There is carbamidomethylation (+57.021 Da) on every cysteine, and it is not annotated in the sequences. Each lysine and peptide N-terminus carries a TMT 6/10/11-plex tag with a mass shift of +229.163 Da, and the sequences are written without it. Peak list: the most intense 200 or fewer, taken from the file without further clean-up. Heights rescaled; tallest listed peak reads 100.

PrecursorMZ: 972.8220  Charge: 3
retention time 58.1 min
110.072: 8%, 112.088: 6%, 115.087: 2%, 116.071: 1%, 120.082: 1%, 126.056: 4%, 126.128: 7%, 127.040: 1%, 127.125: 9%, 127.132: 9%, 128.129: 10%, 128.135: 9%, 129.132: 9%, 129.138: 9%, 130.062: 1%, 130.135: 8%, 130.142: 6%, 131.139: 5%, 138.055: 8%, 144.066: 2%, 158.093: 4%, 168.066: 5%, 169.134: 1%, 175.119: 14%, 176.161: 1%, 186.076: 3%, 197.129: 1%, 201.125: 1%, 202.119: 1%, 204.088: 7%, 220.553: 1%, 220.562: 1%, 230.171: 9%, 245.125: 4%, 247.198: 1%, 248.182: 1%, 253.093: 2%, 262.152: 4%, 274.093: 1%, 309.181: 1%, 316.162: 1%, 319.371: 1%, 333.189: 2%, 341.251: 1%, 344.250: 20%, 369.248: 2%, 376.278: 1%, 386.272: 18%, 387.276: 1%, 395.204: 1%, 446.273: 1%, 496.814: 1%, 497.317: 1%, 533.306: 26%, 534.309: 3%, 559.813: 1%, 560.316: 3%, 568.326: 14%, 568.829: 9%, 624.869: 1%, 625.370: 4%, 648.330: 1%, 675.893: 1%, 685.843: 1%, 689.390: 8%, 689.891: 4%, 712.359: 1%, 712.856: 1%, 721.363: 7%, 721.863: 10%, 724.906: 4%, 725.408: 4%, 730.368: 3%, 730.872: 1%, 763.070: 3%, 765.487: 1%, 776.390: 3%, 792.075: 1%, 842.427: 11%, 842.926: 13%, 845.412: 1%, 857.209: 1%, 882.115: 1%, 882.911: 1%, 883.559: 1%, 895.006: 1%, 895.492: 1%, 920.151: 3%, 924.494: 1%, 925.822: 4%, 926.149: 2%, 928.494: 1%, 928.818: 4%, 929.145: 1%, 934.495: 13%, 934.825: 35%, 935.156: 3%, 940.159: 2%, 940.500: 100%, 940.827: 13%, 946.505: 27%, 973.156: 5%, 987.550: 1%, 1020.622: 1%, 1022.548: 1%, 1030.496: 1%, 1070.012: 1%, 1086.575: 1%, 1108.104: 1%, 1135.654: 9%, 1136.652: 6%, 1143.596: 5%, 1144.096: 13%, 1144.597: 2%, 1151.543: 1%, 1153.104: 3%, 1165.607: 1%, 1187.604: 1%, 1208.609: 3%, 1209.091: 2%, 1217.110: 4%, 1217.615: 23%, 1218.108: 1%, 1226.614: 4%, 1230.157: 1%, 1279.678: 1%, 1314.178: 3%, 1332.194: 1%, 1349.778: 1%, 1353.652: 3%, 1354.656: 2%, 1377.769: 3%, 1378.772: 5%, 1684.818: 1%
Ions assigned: 175.12 (y1 +R), 262.15 (y2 +S), 333.19 (y3 +A), 446.27 (y4 +L), 533.31 (y5 +S), 648.33 (y6 +D), 776.39 (y7 +Q), 386.27 (b1 +R), 883.56 (b6), 1020.62 (b7 +H), 1135.65 (b8 +D), 568.33 (b8++), 624.87 (b9++ +L), 1377.77 (b10 +E), 689.39 (b10++), 724.91 (b11++ +A), 895.01 (b14++ +PSR), 987.55 (b16++ +AN), 158.09 (y1-NH3), 245.13 (y2-NH3), 316.16 (y3-NH3), 845.41 (y8-H3PO4), 1030.50 (y10-H3PO4), 685.84 (y13-H3PO4++), 721.36 (y14-H3PO4++), 842.43 (y16-H3PO4++), 1217.11 (y23-H3PO4++), 765.49 (b5-NH3), 559.81 (b8-NH3++), 1143.60 (b19-H3PO4++), 1349.78 (a10), 940.16 (precursor-H3PO4+++), 110.07 (imm(H)), 112.09 (imm(R-NH3)), 230.17 (intact tag), 126.13 (reporter ion), 127.13 (reporter ion), 127.13 (reporter ion), 128.13 (reporter ion), 128.14 (reporter ion), 129.13 (reporter ion), 129.14 (reporter ion), 130.14 (reporter ion), 130.14 (reporter ion), 131.14 (reporter ion), 387.28 (b1 isotope), 534.31 (y5 isotope), 568.83 (b8++ isotope), 689.89 (b10++ isotope), 721.86 (y14-H3PO4++ isotope), 725.41 (b11++ isotope), 842.93 (y16-H3PO4++ isotope), 1136.65 (b8 isotope), 1144.10 (b19-H3PO4++ isotope), 1144.60 (b19-H3PO4++ 2nd isotope), 1378.77 (b10 isotope)
Top hit: RPVVTTHDLEAPSRANS[+79.9663]QDSLASR (very high, 99%)
Formula: C115[13C]4H200N38[15N]O44P; Source protein: Microtubule-associated protein 1S (Map1s, Q8C052); Protein's organism: Mus musculus; Observed mass: 2915.444 Da

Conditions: The sample comes from Mus musculus. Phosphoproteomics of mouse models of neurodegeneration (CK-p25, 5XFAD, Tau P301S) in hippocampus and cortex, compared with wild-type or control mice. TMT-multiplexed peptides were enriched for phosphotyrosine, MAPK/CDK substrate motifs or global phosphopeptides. Conditions of this sample: method: TMT labelled, phosphopeptide enrichment, LC-MS/MS. Proteins were subjected to digestion with trypsin. How were the ions fragmented? By HCD.